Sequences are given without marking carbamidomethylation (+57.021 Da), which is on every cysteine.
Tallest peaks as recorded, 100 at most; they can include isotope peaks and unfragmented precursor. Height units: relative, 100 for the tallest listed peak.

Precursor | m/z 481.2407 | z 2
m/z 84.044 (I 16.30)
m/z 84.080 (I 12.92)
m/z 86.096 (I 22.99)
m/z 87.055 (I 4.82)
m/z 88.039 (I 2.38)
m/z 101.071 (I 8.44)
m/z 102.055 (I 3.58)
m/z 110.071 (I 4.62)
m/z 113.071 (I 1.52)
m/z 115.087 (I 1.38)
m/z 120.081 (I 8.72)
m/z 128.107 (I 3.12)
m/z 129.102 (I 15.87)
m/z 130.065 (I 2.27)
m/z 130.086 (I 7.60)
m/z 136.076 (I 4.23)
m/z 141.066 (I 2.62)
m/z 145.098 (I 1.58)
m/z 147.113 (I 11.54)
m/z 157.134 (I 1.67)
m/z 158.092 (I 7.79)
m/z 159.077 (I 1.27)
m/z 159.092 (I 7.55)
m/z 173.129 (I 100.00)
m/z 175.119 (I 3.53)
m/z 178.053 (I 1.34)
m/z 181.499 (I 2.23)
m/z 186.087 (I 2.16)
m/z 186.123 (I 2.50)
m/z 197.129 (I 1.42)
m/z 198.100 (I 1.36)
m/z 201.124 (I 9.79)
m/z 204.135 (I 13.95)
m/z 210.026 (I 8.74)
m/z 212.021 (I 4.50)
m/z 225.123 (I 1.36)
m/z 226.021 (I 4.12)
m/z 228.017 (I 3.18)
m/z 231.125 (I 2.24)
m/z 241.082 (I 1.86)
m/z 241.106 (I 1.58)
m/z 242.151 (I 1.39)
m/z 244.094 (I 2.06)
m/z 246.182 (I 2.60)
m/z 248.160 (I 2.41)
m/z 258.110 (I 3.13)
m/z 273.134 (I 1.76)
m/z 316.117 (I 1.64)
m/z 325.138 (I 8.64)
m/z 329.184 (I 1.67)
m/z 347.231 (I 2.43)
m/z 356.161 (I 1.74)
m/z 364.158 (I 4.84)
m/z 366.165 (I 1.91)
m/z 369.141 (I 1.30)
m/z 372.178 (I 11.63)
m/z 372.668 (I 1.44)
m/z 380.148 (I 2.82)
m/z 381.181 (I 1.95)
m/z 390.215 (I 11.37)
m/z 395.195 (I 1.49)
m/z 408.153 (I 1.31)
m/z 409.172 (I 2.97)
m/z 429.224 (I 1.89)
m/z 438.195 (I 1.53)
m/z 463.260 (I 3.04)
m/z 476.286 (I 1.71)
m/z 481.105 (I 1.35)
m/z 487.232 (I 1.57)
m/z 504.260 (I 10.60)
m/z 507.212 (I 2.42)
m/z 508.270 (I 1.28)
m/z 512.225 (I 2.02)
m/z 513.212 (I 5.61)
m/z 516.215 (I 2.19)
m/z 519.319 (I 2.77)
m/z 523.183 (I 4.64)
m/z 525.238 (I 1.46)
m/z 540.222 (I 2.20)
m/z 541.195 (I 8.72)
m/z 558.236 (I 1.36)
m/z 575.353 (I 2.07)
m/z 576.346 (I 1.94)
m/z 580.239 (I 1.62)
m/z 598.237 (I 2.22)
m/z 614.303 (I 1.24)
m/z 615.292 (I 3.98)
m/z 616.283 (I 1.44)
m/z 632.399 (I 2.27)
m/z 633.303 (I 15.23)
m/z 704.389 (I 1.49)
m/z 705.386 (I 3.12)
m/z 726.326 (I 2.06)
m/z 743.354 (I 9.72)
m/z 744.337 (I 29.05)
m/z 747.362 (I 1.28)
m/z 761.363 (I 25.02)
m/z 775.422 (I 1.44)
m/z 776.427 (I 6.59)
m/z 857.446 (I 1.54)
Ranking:
1. SLQENWGK | 0.99
Formula: C42H64N12O14 | Precursor error: +0.4 ppm | Backbone bonds with an ion: 6 of 7 | Source protein: Omega-6 fatty acid desaturase (KIW84_040250, A0A9D4X867) | Protein positions: 485-492 | Protein's organism: Pisum sativum | Observed mass: 960.467 Da
Labelled peaks: a2 = 173.13; y6-NH3 = 744.34; y6 = 761.36; imm L/I = 86.10; imm E-H2O = 84.04; y1-H2O = 129.10; y5 = 633.30; y2 = 204.14; imm K-NH3 = 84.08; y6-H2O++ = 372.18; y1 = 147.11; y3 = 390.22; y4 = 504.26; b2 = 201.12; y6-H2O = 743.35; imm Q = 101.07; y1-NH3 = 130.09; imm W = 159.09; imm N = 87.06; y5-H2O = 615.29; imm E = 102.06; internal QE = 258.11; y2-H2O = 186.12; internal EN = 244.09; y6++ = 381.18; b3 = 329.18; y4-NH3 = 487.23; y6-NH3++ = 372.67; y5-NH3 = 616.28; internal LQ = 242.15; internal QENW = 558.24

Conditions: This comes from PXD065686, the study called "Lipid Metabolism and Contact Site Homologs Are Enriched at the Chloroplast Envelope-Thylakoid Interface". The sample derives from Lathyrus oleraceus. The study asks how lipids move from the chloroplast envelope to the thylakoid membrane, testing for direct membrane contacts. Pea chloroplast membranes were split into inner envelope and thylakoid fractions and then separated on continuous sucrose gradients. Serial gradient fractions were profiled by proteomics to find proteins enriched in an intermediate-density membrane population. Recorded for this sample: material: chloroplast membrane fraction; extract: sucrose gradient membrane fraction, in-gel tryptic digest. Proteolytic enzyme: trypsin. For these measurements the instrument was Orbitrap Eclipse.